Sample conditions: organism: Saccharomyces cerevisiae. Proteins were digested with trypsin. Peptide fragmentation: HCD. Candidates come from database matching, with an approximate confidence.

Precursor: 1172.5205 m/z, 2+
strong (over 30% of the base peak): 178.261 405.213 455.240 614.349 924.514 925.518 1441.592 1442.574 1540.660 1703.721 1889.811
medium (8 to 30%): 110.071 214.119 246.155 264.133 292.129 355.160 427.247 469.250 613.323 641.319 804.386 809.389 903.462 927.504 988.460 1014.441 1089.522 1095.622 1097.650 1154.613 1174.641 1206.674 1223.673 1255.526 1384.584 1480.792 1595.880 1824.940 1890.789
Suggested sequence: AFVHWYVGEGMEEGEFTEAR - 0.90
Modified residues: none
Elemental formula: C106H146N26O33S
Precursor mass error: -0.1 ppm
Share of listed intensity explained: 40%
Bonds covered: 8 of 19
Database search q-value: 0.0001
Observed mass: 2343.026 Da
Annotation: 1441.59 = y13; 1703.72 = y15; 1540.66 = y14; 455.24 = b4; 1889.81 = y16; 641.32 = b5; 110.07 = imm(H); 804.39 = b6; 1384.58 = y12; 613.32 = a5; 427.25 = a4; 1255.53 = y11; 903.46 = b7; 809.39 = y7; 246.16 = y2; 1089.52 = b9